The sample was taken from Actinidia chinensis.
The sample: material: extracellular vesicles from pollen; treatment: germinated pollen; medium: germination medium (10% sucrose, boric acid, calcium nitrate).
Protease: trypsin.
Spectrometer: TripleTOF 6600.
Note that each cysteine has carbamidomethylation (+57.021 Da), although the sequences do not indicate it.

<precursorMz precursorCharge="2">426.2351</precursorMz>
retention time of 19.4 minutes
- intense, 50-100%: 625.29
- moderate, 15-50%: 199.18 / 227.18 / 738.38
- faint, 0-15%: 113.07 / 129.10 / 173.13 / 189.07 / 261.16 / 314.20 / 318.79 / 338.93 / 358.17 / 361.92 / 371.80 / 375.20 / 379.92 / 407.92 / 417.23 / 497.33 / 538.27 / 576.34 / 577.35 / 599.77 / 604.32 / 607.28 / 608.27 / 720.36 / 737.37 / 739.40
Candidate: LISYNNK
ID confidence: 0.50
Lower-ranked matches: LLSYNNK [0.50]
Assignments, taking the likeliest candidate:
261.16: y2
375.20: y3
538.27: y4
625.29: y5
738.38: y6
227.18: b2
314.20: b3
129.10: y1-H2O
358.17: y3-NH3
607.28: y5-H2O
608.27: y5-NH3
720.36: y6-H2O
199.18: a2
417.23: parent-H2O++